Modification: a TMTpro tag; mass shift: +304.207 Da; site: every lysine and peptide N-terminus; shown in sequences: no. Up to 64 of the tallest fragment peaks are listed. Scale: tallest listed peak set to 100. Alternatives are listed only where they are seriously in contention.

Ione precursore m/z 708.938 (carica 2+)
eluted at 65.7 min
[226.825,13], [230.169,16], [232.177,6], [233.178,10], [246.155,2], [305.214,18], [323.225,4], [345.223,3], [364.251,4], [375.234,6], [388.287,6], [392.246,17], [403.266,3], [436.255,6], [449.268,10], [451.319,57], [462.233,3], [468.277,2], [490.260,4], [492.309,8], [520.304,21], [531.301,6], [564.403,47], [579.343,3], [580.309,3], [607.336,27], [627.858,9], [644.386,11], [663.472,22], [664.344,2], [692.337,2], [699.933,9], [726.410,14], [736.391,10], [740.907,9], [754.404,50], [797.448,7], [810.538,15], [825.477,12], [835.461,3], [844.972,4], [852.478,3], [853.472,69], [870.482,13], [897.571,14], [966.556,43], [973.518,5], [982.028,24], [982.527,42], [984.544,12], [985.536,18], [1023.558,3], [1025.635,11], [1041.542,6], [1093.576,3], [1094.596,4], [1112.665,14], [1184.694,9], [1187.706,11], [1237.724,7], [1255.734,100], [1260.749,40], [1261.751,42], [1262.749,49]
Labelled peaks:
y1 +K: 451.319
y2 +L: 564.403
y3 +V: 663.472
y4 +F: 810.538
y5 +S: 897.571
y7 +GA: 1025.635
b1 +S: 392.246
b2 +G: 449.268
b3 +A: 520.304
b4 +S: 607.336
b5 +F: 754.404
b6 +V: 853.472
b7 +L: 966.556
b5-H2O: 736.391
b6-H2O: 835.461
a1: 364.251
a3: 492.309
a4: 579.343
a5: 726.410
a6: 825.477
precursor-H2O++: 699.933
intact tag: 305.214
Top candidate: SGASFVLK (very high, 99%)
Modifications: only the fixed ones
Chemical formula: C53[13C]14H111N11[15N]4O17
Calculated monoisotopic mass: 1415.8633 Da
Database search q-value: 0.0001
Protein: Tyrosine--tRNA ligase (tyrS, Q6MNQ2)
Protein positions: 386-393

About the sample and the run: Material from Bdellovibrio bacteriovorus HD100 was analysed. Experimental condition: strain: HD100 and K-12 MG1655; material: cell pellet; genotype: wild type; medium: Ca/HEPES buffer. Protease used: trypsin. The mass spectrometer used for acquisition was Orbitrap Fusion Lumos.